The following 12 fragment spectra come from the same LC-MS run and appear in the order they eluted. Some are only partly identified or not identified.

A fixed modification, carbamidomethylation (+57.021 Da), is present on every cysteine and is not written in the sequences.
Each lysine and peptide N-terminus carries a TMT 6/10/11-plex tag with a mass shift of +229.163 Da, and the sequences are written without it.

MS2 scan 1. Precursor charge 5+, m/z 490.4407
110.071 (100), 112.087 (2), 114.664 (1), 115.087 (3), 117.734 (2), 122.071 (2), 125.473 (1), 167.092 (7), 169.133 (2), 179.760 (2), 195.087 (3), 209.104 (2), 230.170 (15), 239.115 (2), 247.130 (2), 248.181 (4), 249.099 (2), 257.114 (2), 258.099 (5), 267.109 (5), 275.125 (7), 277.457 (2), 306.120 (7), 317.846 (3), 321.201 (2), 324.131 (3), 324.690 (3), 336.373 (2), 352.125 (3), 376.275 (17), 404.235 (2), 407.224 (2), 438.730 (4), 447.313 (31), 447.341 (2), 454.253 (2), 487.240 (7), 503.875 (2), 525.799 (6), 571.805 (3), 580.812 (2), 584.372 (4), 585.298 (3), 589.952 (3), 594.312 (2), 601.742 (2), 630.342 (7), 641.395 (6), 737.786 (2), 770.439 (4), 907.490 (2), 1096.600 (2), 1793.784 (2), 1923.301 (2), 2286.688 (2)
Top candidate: SSSRPCS[Phospho]PVHHHEGHAK 95%
Formula: C94[13C]8H161N32[15N]2O32PS
Matched intensity: 76%
Taxon: Homo sapiens
Explained peaks: 110.071 (imm H), 112.087 (imm R-NH3), 167.092 (internal GH-CO), 195.087 (internal GH), 209.104 (internal HA), 230.170 (cleaved tag), 239.115 (internal HE-CO), 247.130 (internal HH-CO), 249.099 (internal HE-H2O), 267.109 (internal HE), 275.125 (internal HH), 306.120 (internal HEG-H2O), 321.201 (y4++), 324.131 (internal HEG), 376.275 (y1+), 404.235 (b2+), 447.313 (y2+), 454.253 (y6++), 487.240 (b7-H3PO4++), 584.372 (y3+), 585.298 (b9-H3PO4++), 630.342 (b4-NH3+), 641.395 (y4+), 770.439 (y5+), 907.490 (y6+)

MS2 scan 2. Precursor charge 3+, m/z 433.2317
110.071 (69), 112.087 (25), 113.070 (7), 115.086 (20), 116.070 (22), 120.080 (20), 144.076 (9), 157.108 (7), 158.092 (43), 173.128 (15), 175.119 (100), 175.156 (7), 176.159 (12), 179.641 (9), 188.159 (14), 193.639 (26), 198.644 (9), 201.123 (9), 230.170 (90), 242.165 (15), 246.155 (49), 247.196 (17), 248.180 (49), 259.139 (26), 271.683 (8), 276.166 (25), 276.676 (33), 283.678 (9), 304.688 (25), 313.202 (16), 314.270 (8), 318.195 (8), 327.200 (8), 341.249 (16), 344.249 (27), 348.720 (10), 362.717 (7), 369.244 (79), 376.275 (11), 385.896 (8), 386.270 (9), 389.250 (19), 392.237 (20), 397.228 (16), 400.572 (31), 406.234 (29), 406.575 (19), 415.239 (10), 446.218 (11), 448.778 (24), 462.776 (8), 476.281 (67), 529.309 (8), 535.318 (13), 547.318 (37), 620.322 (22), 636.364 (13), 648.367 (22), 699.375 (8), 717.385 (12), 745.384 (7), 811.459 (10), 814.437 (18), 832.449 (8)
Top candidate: RPS[Phospho]TASLTR 99%
Formula: C48[13C]4H94N16[15N]O19P
Matched intensity: 51%
Taxon: Homo sapiens
Explained peaks: 112.087 (imm R-NH3), 157.108 (y1-H2O+), 158.092 (y1-NH3+), 173.128 (internal SL-CO), 175.119 (y1+), 193.639 (b1++), 201.123 (internal SL), 230.170 (cleaved tag), 242.165 (b2++), 259.139 (y2-NH3+), 276.166 (y2+), 276.676 (b3-H3PO4++), 327.200 (b4-H3PO4++), 362.717 (b5-H3PO4++), 386.270 (b1+), 389.250 (y3+), 400.572 (precursor-H3PO4+++), 406.234 (b6-H3PO4++), 446.218 (b6-H2O++), 462.776 (b7-H3PO4++), 476.281 (y4+), 529.309 (y5-H2O+), 547.318 (y5+), 648.367 (y6+), 717.385 (y7-H3PO4+), 811.459 (b6-H3PO4+), 814.437 (y8-H3PO4+)

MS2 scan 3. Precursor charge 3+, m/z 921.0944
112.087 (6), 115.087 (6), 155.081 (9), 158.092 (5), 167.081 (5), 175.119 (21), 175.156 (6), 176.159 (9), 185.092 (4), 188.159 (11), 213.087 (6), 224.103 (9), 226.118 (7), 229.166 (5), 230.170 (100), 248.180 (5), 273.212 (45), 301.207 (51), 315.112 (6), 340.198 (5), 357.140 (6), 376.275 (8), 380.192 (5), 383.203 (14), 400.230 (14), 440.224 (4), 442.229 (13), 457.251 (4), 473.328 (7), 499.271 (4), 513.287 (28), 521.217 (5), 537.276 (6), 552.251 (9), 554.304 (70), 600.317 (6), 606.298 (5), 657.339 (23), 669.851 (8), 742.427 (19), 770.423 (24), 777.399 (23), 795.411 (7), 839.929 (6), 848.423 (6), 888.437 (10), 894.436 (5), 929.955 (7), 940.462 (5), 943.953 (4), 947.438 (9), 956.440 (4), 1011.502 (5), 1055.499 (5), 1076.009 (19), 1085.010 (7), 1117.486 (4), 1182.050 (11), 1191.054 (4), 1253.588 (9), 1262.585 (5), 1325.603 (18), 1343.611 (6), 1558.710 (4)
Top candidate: APDSGLPSGGGGRPGCAYPGS[Phospho]PGPGAR 99%
Formula: C110[13C]4H179N35[15N]O40PS
Matched intensity: 77%
Taxon: Homo sapiens
Explained peaks: 112.087 (imm R-NH3), 155.081 (internal PG), 158.092 (y1-NH3+), 167.081 (internal PS-H2O), 175.119 (y1+), 185.092 (internal PS), 213.087 (internal PD), 226.118 (internal PGA), 230.170 (cleaved tag), 273.212 (a1+), 301.207 (b1+), 315.112 (internal PGC), 357.140 (internal PDSG), 380.192 (internal PGPGA), 383.203 (y4-NH3+), 400.230 (y4+), 440.224 (y5-NH3+), 457.251 (y5+), 513.287 (b3+), 537.276 (y6-NH3+), 554.304 (y6+), 600.317 (b4+), 657.339 (b5+), 669.851 (b13++), 742.427 (a6+), 770.423 (b6+), 777.399 (y9-H3PO4+), 888.437 (precursor-H3PO4+++), 940.462 (y10-H3PO4+), 943.953 (b18++), 947.438 (y21-H3PO4++), 1011.502 (y11-H3PO4+), 1055.499 (b21-H3PO4++), 1076.009 (y24-H3PO4++), 1182.050 (y26-H3PO4++), 1325.603 (y14-H3PO4+)

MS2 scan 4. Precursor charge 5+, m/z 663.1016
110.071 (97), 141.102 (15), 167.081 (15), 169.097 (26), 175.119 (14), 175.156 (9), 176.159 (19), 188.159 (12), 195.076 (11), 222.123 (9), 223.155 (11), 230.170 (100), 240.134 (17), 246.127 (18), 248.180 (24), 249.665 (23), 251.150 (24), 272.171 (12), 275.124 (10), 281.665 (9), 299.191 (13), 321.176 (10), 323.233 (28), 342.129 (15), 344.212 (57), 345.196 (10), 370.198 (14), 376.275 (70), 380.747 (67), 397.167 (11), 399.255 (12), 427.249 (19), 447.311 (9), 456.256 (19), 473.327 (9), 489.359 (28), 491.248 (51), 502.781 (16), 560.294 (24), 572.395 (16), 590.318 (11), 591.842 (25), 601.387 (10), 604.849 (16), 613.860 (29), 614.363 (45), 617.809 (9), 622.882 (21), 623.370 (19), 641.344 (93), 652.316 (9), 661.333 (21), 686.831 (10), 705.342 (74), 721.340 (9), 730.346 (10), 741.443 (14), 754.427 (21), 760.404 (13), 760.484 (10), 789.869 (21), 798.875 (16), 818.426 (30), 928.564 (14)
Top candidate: NM[Oxidation]VDLVNTHHLHSS[Phospho]S[Phospho]DDEDDRLK 45%; alternatively NM[Oxidation]VDLVNTHHLHS[Phospho]SS[Phospho]DDEDDRLK 20%; alternatively NM[Oxidation]VDLVNTHHLHS[Phospho]S[Phospho]SDDEDDRLK 15%; alternatively NM[Oxidation]VDLVNT[Phospho]HHLHSSS[Phospho]DDEDDRLK 10%
Taxon: Homo sapiens
Explained peaks (best match): 110.071 (imm H), 230.170 (cleaved tag), 323.233 (y3++), 344.212 (b1+), 376.275 (y1+), 380.747 (y4++), 427.249 (b2-CH4SO+), 489.359 (y2+), 491.248 (b2+), 502.781 (y6++), 560.294 (y7++), 590.318 (b3+), 617.809 (y8++), 641.344 (b4-CH4SO+), 652.316 (y9-H3PO4++), 705.342 (b4+), 754.427 (b5-CH4SO+), 760.404 (b11++), 760.484 (y4+), 818.426 (b5+)

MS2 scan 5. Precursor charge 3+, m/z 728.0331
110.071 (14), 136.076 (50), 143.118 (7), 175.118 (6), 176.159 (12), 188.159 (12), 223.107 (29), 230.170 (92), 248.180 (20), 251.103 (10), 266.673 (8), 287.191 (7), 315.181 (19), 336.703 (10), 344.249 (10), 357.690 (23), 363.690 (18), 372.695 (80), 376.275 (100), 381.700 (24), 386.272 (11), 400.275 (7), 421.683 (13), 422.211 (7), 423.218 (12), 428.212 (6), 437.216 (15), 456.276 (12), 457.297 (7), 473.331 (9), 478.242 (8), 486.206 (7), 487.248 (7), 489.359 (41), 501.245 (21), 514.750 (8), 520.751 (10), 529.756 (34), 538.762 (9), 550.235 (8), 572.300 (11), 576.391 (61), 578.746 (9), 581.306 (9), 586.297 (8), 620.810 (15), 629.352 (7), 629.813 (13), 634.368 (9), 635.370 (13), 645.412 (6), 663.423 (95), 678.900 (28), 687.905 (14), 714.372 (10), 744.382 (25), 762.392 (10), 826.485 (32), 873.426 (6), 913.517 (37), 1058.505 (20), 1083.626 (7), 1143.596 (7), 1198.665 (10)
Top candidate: RSSS[Phospho]DEQGLSYSSLK 70%; alternatively RSS[Phospho]SDEQGLSYSSLK 25%; alternatively RS[Phospho]SSDEQGLSYSSLK 5%
Taxon: Homo sapiens
Explained peaks (best match): 136.076 (imm Y), 223.107 (internal SY-CO), 230.170 (cleaved tag), 251.103 (internal SY), 315.181 (b4-H3PO4++), 372.695 (b5-H3PO4++), 376.275 (y1+), 386.272 (b1+), 421.683 (b5++), 428.212 (internal EQGL), 437.216 (b6-H3PO4++), 456.276 (b2-NH3+), 486.206 (b6++), 489.359 (y2+), 501.245 (b7-H3PO4++), 529.756 (b8-H3PO4++), 550.235 (b7++), 576.391 (y3+), 578.746 (b8++), 586.297 (b9-H3PO4++), 629.352 (b4-H3PO4+), 629.813 (b10-H3PO4++), 645.412 (y4-H2O+), 663.423 (y4+), 744.382 (b5-H3PO4+), 826.485 (y5+), 873.426 (b6-H3PO4+), 913.517 (y6+), 1058.505 (b8-H3PO4+), 1083.626 (y8+)

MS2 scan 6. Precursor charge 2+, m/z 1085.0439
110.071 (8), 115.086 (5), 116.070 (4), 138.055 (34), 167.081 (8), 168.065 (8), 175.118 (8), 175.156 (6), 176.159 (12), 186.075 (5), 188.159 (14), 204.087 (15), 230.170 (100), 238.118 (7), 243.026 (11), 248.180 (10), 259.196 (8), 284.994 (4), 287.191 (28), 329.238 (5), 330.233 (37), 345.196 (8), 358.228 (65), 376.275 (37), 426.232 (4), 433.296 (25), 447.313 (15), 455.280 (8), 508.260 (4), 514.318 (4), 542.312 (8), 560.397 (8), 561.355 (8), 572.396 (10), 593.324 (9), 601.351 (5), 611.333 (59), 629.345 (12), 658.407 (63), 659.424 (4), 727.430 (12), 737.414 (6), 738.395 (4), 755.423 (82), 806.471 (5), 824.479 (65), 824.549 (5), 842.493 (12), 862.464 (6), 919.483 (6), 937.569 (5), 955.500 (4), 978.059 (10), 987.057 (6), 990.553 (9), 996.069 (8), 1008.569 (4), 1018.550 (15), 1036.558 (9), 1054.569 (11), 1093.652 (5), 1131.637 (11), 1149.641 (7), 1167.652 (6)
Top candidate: GAPSSPAT[Phospho]GVLPS[Phospho]PQGK 65%; alternatively GAPSS[Phospho]PATGVLPS[Phospho]PQGK 35%
Taxon: Homo sapiens
Explained peaks (best match): 230.170 (cleaved tag), 259.196 (a1+), 287.191 (b1+), 330.233 (a2+), 358.228 (b2+), 376.275 (y1+), 433.296 (y2+), 455.280 (b3+), 514.318 (a4+), 542.312 (b4+), 561.355 (y3+), 601.351 (a5+), 611.333 (b5-H2O+), 629.345 (b5+), 658.407 (y4+), 727.430 (y5-H3PO4+), 824.479 (y6-H3PO4+), 937.569 (y7-H3PO4+), 1036.558 (b10-H3PO4+), 1093.652 (y9-H3PO4+), 1149.641 (b11-H3PO4+)

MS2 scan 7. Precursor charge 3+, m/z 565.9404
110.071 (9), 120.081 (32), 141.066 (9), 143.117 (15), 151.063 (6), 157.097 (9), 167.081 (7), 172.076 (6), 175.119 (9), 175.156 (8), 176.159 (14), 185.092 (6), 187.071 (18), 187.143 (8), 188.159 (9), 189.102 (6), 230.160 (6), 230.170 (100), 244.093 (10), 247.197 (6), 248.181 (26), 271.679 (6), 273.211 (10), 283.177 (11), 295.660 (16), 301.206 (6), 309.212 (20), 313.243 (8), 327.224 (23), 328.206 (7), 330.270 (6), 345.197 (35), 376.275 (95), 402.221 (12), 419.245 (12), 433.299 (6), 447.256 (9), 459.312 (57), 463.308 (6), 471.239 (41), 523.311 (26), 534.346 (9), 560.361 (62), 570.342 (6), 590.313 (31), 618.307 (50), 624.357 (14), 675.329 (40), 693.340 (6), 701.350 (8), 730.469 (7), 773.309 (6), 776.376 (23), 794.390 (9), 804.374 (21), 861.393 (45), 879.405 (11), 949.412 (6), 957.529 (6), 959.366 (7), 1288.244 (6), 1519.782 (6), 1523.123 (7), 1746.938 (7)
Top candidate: DGS[Phospho]FGEGLTM[Oxidation]K 99%
Formula: C64[13C]8H117N14[15N]2O26PS
Matched intensity: 59%
Taxon: Homo sapiens
Explained peaks: 120.081 (imm F), 230.170 (cleaved tag), 244.093 (internal GEG), 345.197 (b1+), 376.275 (y1+), 402.221 (b2+), 459.312 (y2-CH4SO+), 471.239 (b3-H3PO4+), 523.311 (y2+), 560.361 (y3-CH4SO+), 618.307 (b4-H3PO4+), 624.357 (y3+), 675.329 (b5-H3PO4+), 730.469 (y5-CH4SO+), 773.309 (b5+), 804.374 (b6-H3PO4+), 861.393 (b7-H3PO4+), 959.366 (b7+)

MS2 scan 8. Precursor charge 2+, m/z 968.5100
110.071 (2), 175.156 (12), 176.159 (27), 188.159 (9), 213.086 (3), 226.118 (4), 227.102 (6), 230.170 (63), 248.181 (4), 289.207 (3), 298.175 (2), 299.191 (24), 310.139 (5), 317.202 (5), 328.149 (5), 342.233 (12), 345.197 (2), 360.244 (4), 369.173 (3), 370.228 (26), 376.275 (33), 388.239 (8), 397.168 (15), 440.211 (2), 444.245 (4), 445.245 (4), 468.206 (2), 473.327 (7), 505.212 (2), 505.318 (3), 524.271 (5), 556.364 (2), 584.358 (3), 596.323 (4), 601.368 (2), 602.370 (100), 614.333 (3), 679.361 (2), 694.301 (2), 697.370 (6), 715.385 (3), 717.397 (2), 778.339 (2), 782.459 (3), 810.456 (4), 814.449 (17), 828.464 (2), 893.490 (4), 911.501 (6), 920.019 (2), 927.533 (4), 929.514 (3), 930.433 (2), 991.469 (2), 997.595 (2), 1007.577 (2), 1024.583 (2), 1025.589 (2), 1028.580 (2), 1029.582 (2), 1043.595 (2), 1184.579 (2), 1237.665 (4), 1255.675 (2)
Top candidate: S[Phospho]APETLTLPDPEK 85%; alternatively SAPETLT[Phospho]LPDPEK 5%; alternatively SAPET[Phospho]LTLPDPEK 5%
Formula: C77[13C]8H141N16[15N]2O30P
Matched intensity: 64%
Taxon: Homo sapiens
Explained peaks (best match): 213.086 (internal PD), 227.102 (internal PE), 230.170 (cleaved tag), 310.139 (internal PDP), 328.149 (internal PET), 369.173 (a1+), 370.228 (b2-H3PO4+), 376.275 (y1+), 397.168 (b1+), 440.211 (a2+), 468.206 (b2+), 505.318 (y2+), 584.358 (y3-H2O+), 596.323 (b4-H3PO4+), 602.370 (y3+), 694.301 (b4+), 697.370 (b5-H3PO4+), 717.397 (y4+), 810.456 (b6-H3PO4+), 814.449 (y5+), 911.501 (b7-H3PO4+), 927.533 (y6+), 991.469 (b7-H2O+), 1024.583 (b8-H3PO4+), 1025.589 (b8-H3PO4+ M+1), 1028.580 (y7+), 1029.582 (y7+ M+1)

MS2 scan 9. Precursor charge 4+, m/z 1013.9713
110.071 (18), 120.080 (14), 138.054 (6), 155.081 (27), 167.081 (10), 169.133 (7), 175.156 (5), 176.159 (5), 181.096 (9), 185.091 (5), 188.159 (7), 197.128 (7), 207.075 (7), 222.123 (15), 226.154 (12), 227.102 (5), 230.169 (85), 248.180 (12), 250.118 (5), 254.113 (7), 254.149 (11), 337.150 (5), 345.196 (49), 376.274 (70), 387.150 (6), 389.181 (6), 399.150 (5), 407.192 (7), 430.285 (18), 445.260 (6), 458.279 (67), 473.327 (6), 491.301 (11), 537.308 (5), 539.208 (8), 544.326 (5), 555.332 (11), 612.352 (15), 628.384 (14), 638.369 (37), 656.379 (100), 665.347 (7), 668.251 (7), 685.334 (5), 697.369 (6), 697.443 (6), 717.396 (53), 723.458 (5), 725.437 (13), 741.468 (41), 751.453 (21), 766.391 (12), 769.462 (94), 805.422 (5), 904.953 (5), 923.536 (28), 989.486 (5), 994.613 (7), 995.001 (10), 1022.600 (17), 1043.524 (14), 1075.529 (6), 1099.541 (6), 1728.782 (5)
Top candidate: DLPTIPGVTS[Phospho]PSSDEPPM[Oxidation]EASQSHLRNS[Phospho]PEDK 50%; alternatively DLPTIPGVTS[Phospho]PSSDEPPM[Oxidation]EASQS[Phospho]HLRNSPEDK 10%; alternatively DLPTIPGVTSPS[Phospho]SDEPPM[Oxidation]EASQSHLRNS[Phospho]PEDK 10%; alternatively DLPTIPGVTSPSS[Phospho]DEPPM[Oxidation]EASQSHLRNS[Phospho]PEDK 10%; alternatively another sequence or form 20%
Explained peaks (best match): 110.071 (imm H), 155.081 (internal PG), 167.081 (internal PS-H2O), 185.091 (internal PS), 227.102 (internal EP), 230.169 (cleaved tag), 254.149 (internal PGV), 345.196 (b1+), 376.274 (y1+), 387.150 (internal PSSD), 430.285 (a2+), 458.279 (b2+), 491.301 (y2+), 555.332 (b3+), 628.384 (a4+), 638.369 (b4-H2O+), 656.379 (b4+), 697.369 (y10-H3PO4++), 717.396 (y4+), 741.468 (a5+), 751.453 (b5-H2O+), 769.462 (b5+), 904.953 (y14-H3PO4++), 923.536 (b7+), 994.613 (a8+), 1022.600 (b8+), 1075.529 (y17-H3PO4++)

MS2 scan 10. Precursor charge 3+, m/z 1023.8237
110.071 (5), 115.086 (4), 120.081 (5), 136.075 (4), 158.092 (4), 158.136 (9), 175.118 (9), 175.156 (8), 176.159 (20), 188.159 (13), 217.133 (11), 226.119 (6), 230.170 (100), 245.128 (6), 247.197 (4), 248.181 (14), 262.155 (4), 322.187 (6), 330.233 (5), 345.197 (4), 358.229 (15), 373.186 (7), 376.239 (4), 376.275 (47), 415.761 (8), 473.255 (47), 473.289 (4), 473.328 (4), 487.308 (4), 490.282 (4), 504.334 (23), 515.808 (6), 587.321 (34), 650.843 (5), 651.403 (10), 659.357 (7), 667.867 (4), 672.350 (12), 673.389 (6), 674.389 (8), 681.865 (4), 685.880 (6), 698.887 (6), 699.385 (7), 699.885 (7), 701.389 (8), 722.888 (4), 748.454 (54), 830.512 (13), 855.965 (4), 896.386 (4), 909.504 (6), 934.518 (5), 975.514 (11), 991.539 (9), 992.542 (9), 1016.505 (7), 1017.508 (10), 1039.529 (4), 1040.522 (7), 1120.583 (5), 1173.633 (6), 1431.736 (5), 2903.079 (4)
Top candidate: QDKPMDTS[Phospho]VLS[Phospho]EEGGEPFQK 65%; alternatively QDKPMDT[Phospho]SVLS[Phospho]EEGGEPFQK 35%
Taxon: Homo sapiens
Explained peaks (best match): 120.081 (imm F), 217.133 (internal PF-CO), 230.170 (cleaved tag), 245.128 (internal PF), 330.233 (a1+), 358.229 (b1+), 373.186 (internal PFQ), 376.275 (y1+), 415.761 (b3++), 473.255 (b2+), 473.289 (internal DK), 487.308 (y2-NH3+), 504.334 (y2+), 587.321 (b6++), 651.403 (y3+), 672.350 (b8-H3PO4++), 701.389 (internal DKPM), 748.454 (y4+), 830.512 (b3+), 934.518 (y6+), 991.539 (y7+), 992.542 (y7+ M+1), 1120.583 (y8+), 1173.633 (b6+), 1431.736 (y11-H3PO4+)

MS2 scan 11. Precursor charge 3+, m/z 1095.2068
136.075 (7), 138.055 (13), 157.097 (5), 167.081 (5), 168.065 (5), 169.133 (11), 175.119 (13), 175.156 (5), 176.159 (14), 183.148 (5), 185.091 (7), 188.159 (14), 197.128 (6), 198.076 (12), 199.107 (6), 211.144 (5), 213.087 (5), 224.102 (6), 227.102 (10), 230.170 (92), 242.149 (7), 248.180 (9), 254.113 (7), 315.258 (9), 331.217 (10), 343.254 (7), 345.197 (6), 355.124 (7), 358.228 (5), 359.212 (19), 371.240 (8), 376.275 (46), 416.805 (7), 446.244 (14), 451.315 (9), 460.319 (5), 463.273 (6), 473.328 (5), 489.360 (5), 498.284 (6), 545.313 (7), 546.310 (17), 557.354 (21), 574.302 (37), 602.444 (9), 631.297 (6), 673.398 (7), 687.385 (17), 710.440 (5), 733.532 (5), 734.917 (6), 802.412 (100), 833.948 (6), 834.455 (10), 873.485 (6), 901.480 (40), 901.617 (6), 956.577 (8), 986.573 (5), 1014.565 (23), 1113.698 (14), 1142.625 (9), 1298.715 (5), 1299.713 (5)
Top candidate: ESQIDVLQQDELDS[Phospho]YPDS[Phospho]VKK 60%; alternatively ESQIDVLQQDELDSY[Phospho]PDS[Phospho]VKK 35%
Taxon: Homo sapiens
Explained peaks (best match): 136.075 (imm Y), 185.091 (internal PD-CO), 213.087 (internal PD), 230.170 (cleaved tag), 242.149 (internal QI), 331.217 (a1+), 359.212 (b1+), 376.275 (y1+), 416.805 (y3++), 446.244 (b2+), 451.315 (y4-H3PO4++), 546.310 (a3+), 557.354 (y6-H3PO4++), 574.302 (b3+), 687.385 (b4+), 733.532 (y2+), 802.412 (b5+), 873.485 (a6+), 901.480 (b6+), 901.617 (y4-H3PO4+), 986.573 (a7+), 1014.565 (b7+), 1113.698 (y6-H3PO4+), 1142.625 (b8+)

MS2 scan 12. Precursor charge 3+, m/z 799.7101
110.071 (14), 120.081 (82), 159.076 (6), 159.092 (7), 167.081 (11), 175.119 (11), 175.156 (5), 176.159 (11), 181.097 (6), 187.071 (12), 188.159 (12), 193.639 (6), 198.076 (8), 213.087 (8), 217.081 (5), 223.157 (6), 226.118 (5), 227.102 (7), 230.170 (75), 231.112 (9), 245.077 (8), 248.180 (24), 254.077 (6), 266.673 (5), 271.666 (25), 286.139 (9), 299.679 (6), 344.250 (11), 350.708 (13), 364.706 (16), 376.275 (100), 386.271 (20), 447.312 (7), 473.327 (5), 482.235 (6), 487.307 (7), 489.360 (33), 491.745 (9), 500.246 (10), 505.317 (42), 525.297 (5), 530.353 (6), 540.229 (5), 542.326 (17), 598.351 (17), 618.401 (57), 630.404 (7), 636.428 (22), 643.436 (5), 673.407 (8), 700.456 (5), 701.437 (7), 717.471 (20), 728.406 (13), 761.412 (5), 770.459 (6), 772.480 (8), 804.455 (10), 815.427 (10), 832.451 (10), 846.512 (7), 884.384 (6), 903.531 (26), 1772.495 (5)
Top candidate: RSS[Phospho]WSS[Phospho]DEGIGEVLEK 65%; alternatively RS[Phospho]SWSS[Phospho]DEGIGEVLEK 25%; alternatively RSS[Phospho]WS[Phospho]SDEGIGEVLEK 10%
Taxon: Homo sapiens
Explained peaks (best match): 159.092 (imm W), 193.639 (b1++), 230.170 (cleaved tag), 271.666 (b3-H3PO4++), 286.139 (internal GEV), 364.706 (b4-H3PO4++), 376.275 (y1+), 386.271 (b1+), 487.307 (y2-H2O+), 505.317 (y2+), 542.326 (b3-H3PO4+), 618.401 (y3+), 717.471 (y4+), 728.406 (b4-H3PO4+), 815.427 (b5-H3PO4+), 846.512 (y5+), 903.531 (y6+)

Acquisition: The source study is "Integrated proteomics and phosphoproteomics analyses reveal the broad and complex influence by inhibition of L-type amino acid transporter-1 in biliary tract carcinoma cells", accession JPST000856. This sample is of Homo sapiens origin. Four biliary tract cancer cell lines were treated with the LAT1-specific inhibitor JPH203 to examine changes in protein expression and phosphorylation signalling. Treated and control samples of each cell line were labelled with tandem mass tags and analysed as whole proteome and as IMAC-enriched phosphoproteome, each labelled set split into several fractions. Conditions of this sample: strain: KKU-100; material: biliary tract cancer cells; extract: IMAC phosphopeptide enrichment. Digest: trypsin. The instrument was Q Exactive.